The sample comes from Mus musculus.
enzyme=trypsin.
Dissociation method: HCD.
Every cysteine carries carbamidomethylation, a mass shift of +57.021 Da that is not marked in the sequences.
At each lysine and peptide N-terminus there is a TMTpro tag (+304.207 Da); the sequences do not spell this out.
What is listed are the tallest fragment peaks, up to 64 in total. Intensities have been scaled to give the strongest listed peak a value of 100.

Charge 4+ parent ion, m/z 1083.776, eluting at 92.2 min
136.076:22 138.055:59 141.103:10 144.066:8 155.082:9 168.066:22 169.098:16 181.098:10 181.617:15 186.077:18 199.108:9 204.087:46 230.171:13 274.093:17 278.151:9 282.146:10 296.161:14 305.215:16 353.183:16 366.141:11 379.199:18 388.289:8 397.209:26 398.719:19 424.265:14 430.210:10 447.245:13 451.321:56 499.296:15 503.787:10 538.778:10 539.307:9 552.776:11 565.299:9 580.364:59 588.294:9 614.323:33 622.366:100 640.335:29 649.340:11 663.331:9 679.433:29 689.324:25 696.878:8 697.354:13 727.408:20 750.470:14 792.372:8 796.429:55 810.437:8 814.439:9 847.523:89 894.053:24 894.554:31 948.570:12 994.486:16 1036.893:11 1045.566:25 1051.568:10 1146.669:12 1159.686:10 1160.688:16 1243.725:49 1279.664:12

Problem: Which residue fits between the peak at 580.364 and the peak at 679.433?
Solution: The separation is 99.069, consistent with valine (V) at residue mass 99.068.

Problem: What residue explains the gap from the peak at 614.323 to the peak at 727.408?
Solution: That is a gap of 113.085, so it matches leucine or isoleucine (L/I) (residue mass 113.084).

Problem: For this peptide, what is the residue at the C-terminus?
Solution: Lysine (K)

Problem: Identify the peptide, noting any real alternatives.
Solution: GHDLS(+79.97)PLASDILTNTSGSMDEGDDYLPPTTPAVEK, 99%

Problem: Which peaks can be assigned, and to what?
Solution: 622.366 = y9++, 847.523 = y5, 580.364 = y2, 451.321 = y1, 796.429 = b5-H3PO4, 1243.725 = y9, 614.323 = b3, 679.433 = y3, 640.335 = b10-H3PO4++, 397.209 = internal PPTT, 689.324 = b10++, 136.076 = imm(Y), 727.408 = b4, 398.719 = b5-H3PO4++, 305.215 = cleaved tag, 169.098 = internal PA, 499.296 = b2, 750.470 = y4, 296.161 = internal PPT, 424.265 = y5++, 447.245 = b6-H3PO4++, 948.570 = y6, 1146.669 = y8, 1279.664 = b10-H3PO4, 552.776 = b7++, 141.103 = internal PA-CO, 181.098 = internal PT-H2O, 503.787 = b7-H3PO4++, 278.151 = internal PPT-H2O, 588.294 = b8++, 539.307 = b8-H3PO4++, 199.108 = internal PT, 565.299 = internal PPTTPA, 696.878 = b11-H3PO4++

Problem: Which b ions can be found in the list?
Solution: b2, b3, b4, b7, b8 and b10.

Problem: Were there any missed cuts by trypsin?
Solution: Zero.